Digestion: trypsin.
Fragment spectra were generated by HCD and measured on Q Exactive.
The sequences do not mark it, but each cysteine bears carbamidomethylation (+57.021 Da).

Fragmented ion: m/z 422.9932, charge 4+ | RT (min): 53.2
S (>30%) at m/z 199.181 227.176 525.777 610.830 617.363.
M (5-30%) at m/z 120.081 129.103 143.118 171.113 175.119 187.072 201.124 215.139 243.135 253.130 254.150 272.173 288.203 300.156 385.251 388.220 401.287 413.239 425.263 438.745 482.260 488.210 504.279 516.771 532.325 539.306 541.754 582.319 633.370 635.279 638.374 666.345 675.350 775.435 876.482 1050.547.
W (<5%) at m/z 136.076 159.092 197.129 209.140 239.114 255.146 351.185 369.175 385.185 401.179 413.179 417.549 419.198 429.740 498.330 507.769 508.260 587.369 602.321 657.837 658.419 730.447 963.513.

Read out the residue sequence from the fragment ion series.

At charge 4+, a precursor m/z of 422.9932 gives a neutral mass of 1687.944 Da.

Beginning at water plus a proton (19.018), read the y ions from the C-terminus:
y1 175.119: +156.101 = R
y2 288.203: +113.084 = L/I
y3 425.263: +137.060 = H
y4 539.306: +114.043 = N
y5 638.374: +99.068 = V
y6 775.435: +137.061 = H
y7 876.482: +101.047 = T
y8 963.513: +87.031 = S
y9 1050.547: +87.034 = S
Difference between MH+ and the last y ion: 638.40 = an open gap

Putting the steps together: {638.40}SSTHVNHLR. This is not a full sequence. Leu and Ile weigh the same, so both are written L.

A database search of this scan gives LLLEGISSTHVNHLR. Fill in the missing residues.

The gap of 638.40 is LLLEGI, calculated 638.400.
The whole peptide comes to 1687.937 Da, against 1687.944 measured.

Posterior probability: 99%
Ion assignments: GI-CO internal at 143.118; GI internal at 171.113; y1 at 175.119; EG internal at 187.072; a2 at 199.181; IS internal at 201.124; LE-CO internal at 215.139; b2 at 227.176; TH internal at 239.114; LE internal at 243.135; y2 at 288.203; LEG internal at 300.156; y6++ at 388.220; SSTH internal at 413.179; LLEG internal at 413.239; y3 at 425.263; y7-H2O++ at 429.740; y7++ at 438.745; y8++ at 482.260; y9-H2O++ at 516.771; y9++ at 525.777; y4 at 539.306; y10++ at 582.319; y11-NH3++ at 602.321; y11++ at 610.830; y5 at 638.374; y12-H2O++ at 666.345; y12++ at 675.350; y6 at 775.435; y7 at 876.482; y8 at 963.513; y9 at 1050.547